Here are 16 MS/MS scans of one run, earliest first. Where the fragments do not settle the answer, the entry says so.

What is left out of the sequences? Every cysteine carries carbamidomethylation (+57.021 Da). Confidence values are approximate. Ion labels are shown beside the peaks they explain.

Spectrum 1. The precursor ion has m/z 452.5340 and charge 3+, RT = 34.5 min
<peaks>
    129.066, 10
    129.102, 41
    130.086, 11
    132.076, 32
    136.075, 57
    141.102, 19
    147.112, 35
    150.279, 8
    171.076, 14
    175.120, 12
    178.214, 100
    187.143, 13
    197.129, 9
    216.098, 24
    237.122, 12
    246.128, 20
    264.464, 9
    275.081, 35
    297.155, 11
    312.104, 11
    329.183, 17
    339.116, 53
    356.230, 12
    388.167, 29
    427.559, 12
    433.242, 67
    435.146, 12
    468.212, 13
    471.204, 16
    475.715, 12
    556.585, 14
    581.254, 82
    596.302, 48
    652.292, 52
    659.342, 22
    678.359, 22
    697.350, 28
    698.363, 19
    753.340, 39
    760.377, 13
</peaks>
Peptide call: not identified

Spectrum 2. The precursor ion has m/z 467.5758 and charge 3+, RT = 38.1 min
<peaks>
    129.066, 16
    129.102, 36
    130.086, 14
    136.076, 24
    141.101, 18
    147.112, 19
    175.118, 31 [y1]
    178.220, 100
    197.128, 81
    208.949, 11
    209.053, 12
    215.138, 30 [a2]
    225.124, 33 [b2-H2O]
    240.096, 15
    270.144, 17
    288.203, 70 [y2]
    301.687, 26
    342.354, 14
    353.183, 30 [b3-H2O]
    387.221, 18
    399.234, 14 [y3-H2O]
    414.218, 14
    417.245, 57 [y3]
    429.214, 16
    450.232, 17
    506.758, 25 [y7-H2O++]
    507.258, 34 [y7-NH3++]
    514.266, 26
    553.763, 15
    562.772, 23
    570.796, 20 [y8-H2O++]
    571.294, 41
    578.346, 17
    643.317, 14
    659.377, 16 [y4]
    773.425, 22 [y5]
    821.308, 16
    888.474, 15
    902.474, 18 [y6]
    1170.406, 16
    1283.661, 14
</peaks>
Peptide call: ELQQENK(+114.04)ELR
Probability: 99%
Also possible: n/a

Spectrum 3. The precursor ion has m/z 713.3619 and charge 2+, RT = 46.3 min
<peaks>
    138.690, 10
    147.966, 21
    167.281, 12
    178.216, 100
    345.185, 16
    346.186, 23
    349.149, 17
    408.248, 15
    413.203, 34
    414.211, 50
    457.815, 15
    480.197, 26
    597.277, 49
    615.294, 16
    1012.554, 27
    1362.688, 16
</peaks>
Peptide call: no confident match

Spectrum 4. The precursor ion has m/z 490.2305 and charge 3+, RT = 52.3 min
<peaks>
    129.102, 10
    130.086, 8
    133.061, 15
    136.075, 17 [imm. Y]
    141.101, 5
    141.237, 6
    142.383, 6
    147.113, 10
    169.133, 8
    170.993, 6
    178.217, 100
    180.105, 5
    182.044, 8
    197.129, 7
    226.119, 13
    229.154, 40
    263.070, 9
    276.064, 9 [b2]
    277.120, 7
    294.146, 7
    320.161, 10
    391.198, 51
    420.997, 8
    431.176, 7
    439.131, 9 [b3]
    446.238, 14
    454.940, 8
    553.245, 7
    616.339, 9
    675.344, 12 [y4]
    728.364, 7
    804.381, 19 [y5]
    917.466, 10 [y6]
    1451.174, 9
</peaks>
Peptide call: DCYLLEEK(+114.04)ER
Probability: 85%
Also possible: none of these, 15%

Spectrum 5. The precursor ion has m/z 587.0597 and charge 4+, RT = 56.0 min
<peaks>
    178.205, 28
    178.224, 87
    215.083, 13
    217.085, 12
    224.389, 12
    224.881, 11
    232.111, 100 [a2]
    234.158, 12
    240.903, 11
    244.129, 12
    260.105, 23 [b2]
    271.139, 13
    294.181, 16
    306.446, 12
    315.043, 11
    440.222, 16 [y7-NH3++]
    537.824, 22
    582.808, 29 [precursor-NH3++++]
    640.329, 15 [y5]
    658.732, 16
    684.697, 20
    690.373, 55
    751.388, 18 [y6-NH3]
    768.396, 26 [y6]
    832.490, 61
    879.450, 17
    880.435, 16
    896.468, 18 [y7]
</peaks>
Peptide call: CVQTAHNILK(+114.04)GLQQENHLK
Probability: 60%
Also possible: none of these, 40%

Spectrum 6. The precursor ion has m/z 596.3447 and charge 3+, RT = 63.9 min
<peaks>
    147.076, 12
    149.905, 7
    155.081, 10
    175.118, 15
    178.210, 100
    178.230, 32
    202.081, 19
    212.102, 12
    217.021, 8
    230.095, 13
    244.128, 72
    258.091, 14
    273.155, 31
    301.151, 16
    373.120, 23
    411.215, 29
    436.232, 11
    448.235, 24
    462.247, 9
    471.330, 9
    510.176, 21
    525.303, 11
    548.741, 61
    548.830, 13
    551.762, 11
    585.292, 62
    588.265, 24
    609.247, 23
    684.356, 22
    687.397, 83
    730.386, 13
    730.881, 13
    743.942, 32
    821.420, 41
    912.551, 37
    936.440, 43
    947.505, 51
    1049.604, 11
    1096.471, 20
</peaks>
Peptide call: not identified

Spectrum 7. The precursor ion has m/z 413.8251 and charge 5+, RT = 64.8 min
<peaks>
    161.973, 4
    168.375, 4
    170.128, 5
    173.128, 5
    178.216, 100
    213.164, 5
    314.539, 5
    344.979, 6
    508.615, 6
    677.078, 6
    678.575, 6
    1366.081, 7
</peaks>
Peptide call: unknown

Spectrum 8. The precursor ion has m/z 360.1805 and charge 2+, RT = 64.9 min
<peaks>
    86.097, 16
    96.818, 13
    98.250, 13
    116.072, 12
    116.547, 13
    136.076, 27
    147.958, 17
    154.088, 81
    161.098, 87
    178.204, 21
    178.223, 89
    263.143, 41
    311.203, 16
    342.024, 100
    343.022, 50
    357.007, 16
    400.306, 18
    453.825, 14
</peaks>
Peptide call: not identified

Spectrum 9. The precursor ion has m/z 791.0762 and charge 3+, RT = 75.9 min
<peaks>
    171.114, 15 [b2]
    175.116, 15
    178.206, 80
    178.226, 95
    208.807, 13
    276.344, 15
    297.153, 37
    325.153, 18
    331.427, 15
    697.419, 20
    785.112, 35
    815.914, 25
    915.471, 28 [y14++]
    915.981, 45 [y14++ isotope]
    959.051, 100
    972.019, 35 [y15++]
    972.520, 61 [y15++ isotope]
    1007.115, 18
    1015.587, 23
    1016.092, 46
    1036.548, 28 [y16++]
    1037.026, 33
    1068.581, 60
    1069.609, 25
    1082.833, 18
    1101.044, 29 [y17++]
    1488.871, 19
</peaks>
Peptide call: GLEEITVHNKDEVYQILEK(+114.04)
Probability: 50%
Also possible: GLEEITVHNK(+114.04)DEVYQILEK, 10%; none of these, 40%
These differ only in where the modification sits.

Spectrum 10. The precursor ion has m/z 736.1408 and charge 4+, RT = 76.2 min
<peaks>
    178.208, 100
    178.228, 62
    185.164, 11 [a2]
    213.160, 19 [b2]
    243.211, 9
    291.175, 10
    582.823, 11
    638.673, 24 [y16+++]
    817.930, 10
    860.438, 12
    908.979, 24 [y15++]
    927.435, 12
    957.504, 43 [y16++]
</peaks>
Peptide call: VLMLTLQNDPPSLETGVQDKEMLK(+114.04)K
Probability: 30%
Also possible: VLMLTLQNDPPSLETGVQDK(+114.04)EMLKK, 25%; none of these, 45%
These differ only in where the modification sits.

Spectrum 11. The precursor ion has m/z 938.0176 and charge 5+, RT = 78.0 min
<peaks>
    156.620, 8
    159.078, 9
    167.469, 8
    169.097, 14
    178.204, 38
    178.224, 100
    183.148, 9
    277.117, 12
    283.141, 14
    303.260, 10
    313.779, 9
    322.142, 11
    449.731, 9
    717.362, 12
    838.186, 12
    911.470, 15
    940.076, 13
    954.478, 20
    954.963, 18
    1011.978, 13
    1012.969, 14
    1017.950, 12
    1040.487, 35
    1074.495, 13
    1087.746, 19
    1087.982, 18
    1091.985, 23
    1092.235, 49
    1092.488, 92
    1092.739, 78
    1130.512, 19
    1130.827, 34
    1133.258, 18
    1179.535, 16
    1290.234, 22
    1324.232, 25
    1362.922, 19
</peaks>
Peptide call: unassigned

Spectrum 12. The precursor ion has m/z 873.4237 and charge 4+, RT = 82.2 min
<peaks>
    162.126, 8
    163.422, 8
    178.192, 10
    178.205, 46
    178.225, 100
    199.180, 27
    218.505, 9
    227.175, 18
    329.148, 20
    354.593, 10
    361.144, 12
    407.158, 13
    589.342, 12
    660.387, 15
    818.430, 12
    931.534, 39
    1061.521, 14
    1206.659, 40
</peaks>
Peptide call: unassigned

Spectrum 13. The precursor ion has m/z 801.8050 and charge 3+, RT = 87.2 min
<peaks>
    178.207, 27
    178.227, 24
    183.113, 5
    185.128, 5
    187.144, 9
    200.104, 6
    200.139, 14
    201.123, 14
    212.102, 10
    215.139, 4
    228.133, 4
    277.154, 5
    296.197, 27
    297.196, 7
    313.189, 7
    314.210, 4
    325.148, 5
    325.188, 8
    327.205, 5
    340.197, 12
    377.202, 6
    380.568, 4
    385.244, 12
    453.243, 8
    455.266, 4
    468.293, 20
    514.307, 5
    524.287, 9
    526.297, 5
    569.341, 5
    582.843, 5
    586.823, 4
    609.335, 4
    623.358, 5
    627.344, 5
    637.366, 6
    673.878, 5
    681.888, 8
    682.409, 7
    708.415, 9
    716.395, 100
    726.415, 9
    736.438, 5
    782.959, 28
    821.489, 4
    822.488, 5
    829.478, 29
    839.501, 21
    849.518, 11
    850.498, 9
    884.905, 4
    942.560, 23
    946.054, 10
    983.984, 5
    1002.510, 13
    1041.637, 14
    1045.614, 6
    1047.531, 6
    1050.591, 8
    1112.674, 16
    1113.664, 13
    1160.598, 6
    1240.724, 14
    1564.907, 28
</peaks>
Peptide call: unknown

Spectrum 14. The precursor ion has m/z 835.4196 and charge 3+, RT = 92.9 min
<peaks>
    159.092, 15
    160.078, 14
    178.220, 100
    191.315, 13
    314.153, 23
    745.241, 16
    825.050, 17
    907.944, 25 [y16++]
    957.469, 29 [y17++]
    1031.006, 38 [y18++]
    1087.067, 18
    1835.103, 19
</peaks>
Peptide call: NNSKFVLENQEAPEVGLDNKMK
Probability: 60%
Also possible: none of these, 40%

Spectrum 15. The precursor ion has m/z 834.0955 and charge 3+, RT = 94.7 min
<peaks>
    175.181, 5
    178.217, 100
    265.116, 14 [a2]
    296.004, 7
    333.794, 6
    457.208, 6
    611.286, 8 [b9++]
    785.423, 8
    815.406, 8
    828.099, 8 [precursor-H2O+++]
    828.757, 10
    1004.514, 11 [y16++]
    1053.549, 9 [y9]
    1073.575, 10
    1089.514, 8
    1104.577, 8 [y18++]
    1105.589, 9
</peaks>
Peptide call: EYSLEEVK(+114.04)ELLNKLM(+15.99)LM(+15.99)SGK
Probability: 35%
Also possible: EYSLEEVKELLNK(+114.04)LM(+15.99)LM(+15.99)SGK, 25%; none of these, 40%
These differ only in where the modification sits.

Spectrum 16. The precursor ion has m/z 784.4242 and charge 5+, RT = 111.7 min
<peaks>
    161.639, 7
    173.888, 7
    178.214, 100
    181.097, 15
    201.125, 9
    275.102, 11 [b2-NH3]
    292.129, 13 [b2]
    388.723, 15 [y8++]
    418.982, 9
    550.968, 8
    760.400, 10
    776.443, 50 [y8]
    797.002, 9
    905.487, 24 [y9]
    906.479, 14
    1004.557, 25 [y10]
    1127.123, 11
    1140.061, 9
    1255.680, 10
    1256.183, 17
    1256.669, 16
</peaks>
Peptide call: YQPFK(+114.04)PLSIGGIIILKDTSEDIEELVEPVAAHGPK
Probability: 35%
Also possible: YQPFKPLSIGGIIILK(+114.04)DTSEDIEELVEPVAAHGPK, 25%; none of these, 40%
These differ only in where the modification sits.

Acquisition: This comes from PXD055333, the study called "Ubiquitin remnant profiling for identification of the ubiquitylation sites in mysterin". The sample comes from Homo sapiens. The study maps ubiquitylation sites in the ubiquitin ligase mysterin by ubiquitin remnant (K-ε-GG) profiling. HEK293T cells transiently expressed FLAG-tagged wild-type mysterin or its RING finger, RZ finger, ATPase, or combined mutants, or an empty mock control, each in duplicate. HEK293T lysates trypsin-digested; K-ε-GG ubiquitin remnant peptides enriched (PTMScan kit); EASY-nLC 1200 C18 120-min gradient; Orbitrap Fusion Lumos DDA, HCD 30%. Sample conditions: strain: HEK293T; material: cells; genotype: mysterin wild type overexpression; extract: K-ε-GG ubiquitin remnant peptide enrichment. Proteins were subjected to digestion with trypsin. Fragmentation by HCD; spectra measured on Orbitrap Fusion Lumos.